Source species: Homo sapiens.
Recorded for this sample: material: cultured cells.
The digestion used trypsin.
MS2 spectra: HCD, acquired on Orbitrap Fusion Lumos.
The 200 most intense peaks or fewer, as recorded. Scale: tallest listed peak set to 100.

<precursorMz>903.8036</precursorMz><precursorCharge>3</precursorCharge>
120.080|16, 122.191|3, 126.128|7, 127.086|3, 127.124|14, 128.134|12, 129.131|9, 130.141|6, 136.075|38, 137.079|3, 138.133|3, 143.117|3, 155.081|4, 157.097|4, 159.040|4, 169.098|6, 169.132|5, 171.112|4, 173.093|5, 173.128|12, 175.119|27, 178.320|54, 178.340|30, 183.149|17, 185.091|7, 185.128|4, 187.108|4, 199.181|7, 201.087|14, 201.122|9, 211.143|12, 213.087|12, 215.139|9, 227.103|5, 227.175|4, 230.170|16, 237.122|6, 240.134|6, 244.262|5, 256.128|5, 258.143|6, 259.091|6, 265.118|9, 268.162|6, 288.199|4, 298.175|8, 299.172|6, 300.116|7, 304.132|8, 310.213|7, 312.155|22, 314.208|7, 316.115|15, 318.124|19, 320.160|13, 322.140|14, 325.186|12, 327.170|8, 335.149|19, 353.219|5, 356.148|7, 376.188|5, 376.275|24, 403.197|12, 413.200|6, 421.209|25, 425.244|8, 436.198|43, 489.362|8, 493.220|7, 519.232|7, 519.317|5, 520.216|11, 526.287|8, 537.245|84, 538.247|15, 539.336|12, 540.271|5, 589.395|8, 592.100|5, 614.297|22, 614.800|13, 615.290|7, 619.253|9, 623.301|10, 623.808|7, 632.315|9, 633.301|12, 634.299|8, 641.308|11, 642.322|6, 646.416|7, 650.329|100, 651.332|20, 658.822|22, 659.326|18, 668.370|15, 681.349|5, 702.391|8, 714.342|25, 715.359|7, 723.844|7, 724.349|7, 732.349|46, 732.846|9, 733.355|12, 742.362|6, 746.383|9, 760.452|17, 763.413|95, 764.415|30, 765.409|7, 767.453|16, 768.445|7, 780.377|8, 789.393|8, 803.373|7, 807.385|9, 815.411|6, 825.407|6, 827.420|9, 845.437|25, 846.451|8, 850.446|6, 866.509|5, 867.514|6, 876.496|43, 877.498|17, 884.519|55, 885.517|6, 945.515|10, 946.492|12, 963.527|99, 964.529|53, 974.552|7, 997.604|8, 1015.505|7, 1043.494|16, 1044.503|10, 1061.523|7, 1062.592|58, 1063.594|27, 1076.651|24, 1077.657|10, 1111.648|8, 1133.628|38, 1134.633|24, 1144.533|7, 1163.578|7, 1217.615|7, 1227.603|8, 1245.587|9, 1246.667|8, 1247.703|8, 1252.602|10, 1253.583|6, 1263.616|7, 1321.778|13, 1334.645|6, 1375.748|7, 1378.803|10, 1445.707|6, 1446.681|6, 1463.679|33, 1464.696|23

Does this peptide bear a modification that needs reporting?
Yes, it carries carbamidomethylation on C24.

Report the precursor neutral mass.
Using (m/z − 1.00728) × 3, the mass is 2708.389 Da.

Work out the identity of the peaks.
[(175.119, "y1"), (335.149, "y2"), (436.198, "y3"), (537.245, "y4"), (650.329, "y5"), (763.413, "y6"), (876.496, "y7"), (963.527, "y8"), (1062.592, "y9"), (1133.628, "y10"), (1375.748, "y12"), (157.097, "b2"), (320.160, "b3"), (421.209, "b4"), (732.349, "b7"), (845.437, "b8"), (946.492, "b9"), (1061.523, "b10"), (1263.616, "b12"), (1334.645, "b13"), (1463.679, "b14"), (318.124, "y2-NH3"), (519.232, "y4-H2O"), (520.216, "y4-NH3"), (632.315, "y5-H2O"), (633.301, "y5-NH3"), (746.383, "y6-NH3"), (945.515, "y8-H2O"), (403.197, "b4-H2O"), (714.342, "b7-H2O"), (827.420, "b8-H2O"), (1043.494, "b10-H2O"), (1245.587, "b12-H2O"), (143.117, "internal AV-CO"), (155.081, "internal TA-H2O"), (169.098, "internal VS-H2O"), (171.112, "internal AV"), (173.093, "internal TA"), (173.128, "internal SL-CO"), (185.091, "internal PD-CO"), (185.128, "internal LA"), (187.108, "internal VS"), (199.181, "internal LL-CO"), (201.087, "internal AE"), (201.122, "internal SL"), (213.087, "internal PD"), (215.139, "internal LT"), (227.175, "internal LL"), (237.122, "internal YT-CO"), (240.134, "internal AVS-H2O"), (258.143, "internal AVS"), (265.118, "internal YT"), (304.132, "internal GYT-H2O"), (312.155, "internal PDV"), (314.208, "internal VLT"), (322.140, "internal GYT"), (413.200, "internal TPDV"), (526.287, "internal PDVLT"), (136.075, "Y immonium"), (126.128, "tag reporter"), (127.124, "tag reporter"), (128.134, "tag reporter"), (129.131, "tag reporter"), (130.141, "tag reporter"), (137.079, "Y immonium 13C"), (538.247, "y4 13C"), (634.299, "y5-NH3 13C"), (651.332, "y5 13C"), (733.355, "b7 13C"), (764.415, "y6 13C"), (877.498, "y7 13C"), (964.529, "y8 13C"), (1044.503, "b10-H2O 13C"), (1063.594, "y9 13C"), (1134.633, "y10 13C")]

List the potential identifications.
#1 VGYTPDVLTDTTAELAVSLLLTTC(cam)R, probability 0.99

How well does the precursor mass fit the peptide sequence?
Error -1.9 ppm vs. calculated m/z 903.8054.